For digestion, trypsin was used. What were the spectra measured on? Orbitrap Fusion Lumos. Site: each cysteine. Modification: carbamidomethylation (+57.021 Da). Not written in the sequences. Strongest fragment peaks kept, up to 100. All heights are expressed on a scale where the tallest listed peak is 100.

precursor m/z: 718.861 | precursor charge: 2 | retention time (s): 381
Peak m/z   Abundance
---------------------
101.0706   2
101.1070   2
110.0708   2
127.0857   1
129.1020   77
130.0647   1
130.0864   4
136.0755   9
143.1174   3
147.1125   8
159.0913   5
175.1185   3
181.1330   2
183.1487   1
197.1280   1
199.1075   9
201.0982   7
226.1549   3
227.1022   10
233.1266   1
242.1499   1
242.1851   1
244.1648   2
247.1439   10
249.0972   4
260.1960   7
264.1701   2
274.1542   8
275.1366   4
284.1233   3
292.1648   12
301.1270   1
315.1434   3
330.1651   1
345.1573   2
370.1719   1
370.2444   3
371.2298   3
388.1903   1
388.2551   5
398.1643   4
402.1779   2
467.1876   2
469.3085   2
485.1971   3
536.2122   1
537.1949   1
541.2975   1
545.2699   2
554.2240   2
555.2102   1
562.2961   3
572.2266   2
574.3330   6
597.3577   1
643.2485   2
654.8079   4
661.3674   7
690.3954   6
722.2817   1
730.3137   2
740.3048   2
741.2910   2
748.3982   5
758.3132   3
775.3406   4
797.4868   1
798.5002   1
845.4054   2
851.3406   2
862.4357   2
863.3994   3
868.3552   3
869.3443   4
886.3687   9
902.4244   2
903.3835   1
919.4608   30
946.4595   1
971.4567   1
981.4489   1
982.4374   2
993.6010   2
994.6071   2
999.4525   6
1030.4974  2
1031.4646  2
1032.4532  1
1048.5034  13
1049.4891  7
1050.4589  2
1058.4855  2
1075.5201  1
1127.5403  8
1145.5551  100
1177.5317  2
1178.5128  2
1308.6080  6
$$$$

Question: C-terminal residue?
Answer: That is lysine (K).

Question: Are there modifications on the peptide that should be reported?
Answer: Negative.

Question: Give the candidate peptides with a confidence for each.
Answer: {"KYPEGNSSWQIK": 0.99}

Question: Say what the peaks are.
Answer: Imm-Q 101.07, a1 101.11, y1-18 129.10, y1-17 130.09, Imm-Y 136.08, y1 147.11, Imm-W 159.09, int(PE-28) 199.11, int(PE) 227.10, int(QI) 242.15, y2-18 242.19, y2 260.20, a2 264.17, b2-18 274.15, b2-17 275.14, int(PEG) 284.12, b2 292.16, int(WQ) 315.14, y3-18 370.24, y3-17 371.23, y3 388.26, int(PEGN) 398.16, int(SWQ) 402.18, int(PEGNS) 485.20, int(PEGNSS) 572.23, y4 574.33, y11^2 654.81, y5 661.37, y6 748.40, y7-17 845.41, y7 862.44, y8-17 902.42, y8 919.46, y9-18 1030.50, b9-18 1031.46, y9 1048.50, y10-18 1127.54, y10 1145.56, b10 1177.53, y11 1308.61

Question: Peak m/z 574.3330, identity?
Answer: Ion y4 is the peak at m/z 574.3330: the last 4 residues (WQIK), charge 1+.

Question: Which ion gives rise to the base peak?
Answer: The ion y10 gives the peak at m/z 1145.5551; it corresponds to the last 10 residues (PEGNSSWQIK), charge 1+.

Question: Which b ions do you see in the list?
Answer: b2 and b10.